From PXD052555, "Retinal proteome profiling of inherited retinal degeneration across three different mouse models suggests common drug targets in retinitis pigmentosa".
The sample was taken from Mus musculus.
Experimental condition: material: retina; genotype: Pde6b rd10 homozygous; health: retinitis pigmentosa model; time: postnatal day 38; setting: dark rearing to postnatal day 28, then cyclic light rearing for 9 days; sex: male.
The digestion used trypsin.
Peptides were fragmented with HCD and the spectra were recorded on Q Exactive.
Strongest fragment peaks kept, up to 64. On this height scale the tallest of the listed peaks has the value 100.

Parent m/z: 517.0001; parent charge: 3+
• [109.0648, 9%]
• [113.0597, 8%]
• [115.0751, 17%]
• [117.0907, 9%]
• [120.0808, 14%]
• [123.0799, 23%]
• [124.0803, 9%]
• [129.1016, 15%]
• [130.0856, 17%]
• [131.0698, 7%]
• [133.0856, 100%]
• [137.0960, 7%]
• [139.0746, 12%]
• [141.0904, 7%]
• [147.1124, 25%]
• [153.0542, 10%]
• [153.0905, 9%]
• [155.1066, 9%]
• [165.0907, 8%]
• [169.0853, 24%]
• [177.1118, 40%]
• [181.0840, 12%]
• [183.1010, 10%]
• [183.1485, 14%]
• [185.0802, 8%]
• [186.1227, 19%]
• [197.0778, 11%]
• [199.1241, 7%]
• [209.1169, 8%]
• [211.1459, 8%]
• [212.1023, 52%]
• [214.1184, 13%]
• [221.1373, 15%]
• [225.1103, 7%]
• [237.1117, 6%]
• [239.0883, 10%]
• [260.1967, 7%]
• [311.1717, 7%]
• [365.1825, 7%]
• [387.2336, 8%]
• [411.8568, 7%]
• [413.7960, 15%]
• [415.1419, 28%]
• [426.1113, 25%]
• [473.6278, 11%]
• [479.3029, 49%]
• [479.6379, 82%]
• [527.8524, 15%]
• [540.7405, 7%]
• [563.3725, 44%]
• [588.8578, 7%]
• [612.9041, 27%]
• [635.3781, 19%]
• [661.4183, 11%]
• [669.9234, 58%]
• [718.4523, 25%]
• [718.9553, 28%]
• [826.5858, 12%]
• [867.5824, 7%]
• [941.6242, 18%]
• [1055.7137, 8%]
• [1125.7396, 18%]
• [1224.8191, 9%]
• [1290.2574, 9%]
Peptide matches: {"LPNVALDLLRLALK": 0.99}
Chemical formula: C72H129N19O18; Explained intensity: 44%; Bond coverage: 9 of 13; From protein: Myb-binding protein 1A (Mybbp1a, Q7TPV4); Measured neutral mass: 1547.978 Da; Order taken from the database: L8-A12
Peak annotations:
ion	m/z
y(13)+++ isotope	479.6379
y(12)++	669.9234
y(13)+++	479.3029
y(10)++	563.3725
y(13)++ isotope	718.9553
y(11)++	612.9041
y(1)	147.1124
y(13)++	718.4523
y(10)	1125.7396
y(8)	941.6242
y(1)-NH3	130.0856
y(7)++	413.7960
y(9)++	527.8524
y(1)-H2O	129.1016
a(2)	183.1485
y(7)	826.5858
y(12)-NH3++	661.4183
y(11)	1224.8191
b(2)	211.1459
PNV internal	311.1717
y(2)	260.1967